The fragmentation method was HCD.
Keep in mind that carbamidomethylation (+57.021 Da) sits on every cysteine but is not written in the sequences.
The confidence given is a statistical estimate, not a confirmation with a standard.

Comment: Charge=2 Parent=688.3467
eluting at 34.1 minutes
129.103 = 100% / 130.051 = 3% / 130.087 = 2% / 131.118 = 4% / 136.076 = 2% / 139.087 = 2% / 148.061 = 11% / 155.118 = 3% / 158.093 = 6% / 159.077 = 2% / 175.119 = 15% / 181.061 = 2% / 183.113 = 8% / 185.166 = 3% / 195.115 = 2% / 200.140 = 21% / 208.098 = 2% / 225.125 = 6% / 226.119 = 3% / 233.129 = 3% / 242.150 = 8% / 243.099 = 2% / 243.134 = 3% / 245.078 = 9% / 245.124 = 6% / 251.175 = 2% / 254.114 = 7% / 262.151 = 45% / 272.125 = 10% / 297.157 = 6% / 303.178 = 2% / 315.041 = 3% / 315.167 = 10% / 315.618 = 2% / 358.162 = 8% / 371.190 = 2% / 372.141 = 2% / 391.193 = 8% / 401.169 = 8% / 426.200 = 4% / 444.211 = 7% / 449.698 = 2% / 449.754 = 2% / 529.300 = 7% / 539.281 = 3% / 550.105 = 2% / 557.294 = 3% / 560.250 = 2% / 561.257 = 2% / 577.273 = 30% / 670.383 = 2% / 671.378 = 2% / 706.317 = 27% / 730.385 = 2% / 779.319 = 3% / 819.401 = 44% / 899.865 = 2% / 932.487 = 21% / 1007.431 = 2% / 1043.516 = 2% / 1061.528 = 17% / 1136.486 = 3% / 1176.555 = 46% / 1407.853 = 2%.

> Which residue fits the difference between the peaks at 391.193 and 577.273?
The two peaks differ by 186.080; this matches tryptophan (W), residue mass 186.079.

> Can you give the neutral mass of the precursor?
Mass (neutral) 1374.679 Da, computed as (m/z − 1.00728) × 2.

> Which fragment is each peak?
175.119 = y1 +R, 262.151 = y2 +S, 391.193 = y3 +E, 577.273 = y4 +W, 706.317 = y5 +E, 819.401 = y6 +L, 932.487 = y7 +I, 1061.528 = y8 +E, 1176.555 = y9 +D, 200.140 = b2 +AK, 315.167 = b3 +D, 444.211 = b4 +E, 557.294 = b5 +I, 670.383 = b6 +L, 158.093 = y1-NH3, 245.124 = y2-NH3, 560.250 = y4-NH3, 1043.516 = y8-H2O, 183.113 = b2-NH3, 297.157 = b3-H2O, 426.200 = b4-H2O, 539.281 = b5-H2O, 529.300 = a5, 225.125 = int(EI-H2O), 243.134 = int(EI), 245.078 = int(DE), 358.162 = int(DEI)

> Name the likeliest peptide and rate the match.
AKDEILEWESR
Est. probability: 99%

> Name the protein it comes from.
Sorting nexin-1 (SNX1, Q13596), residues 449 to 459.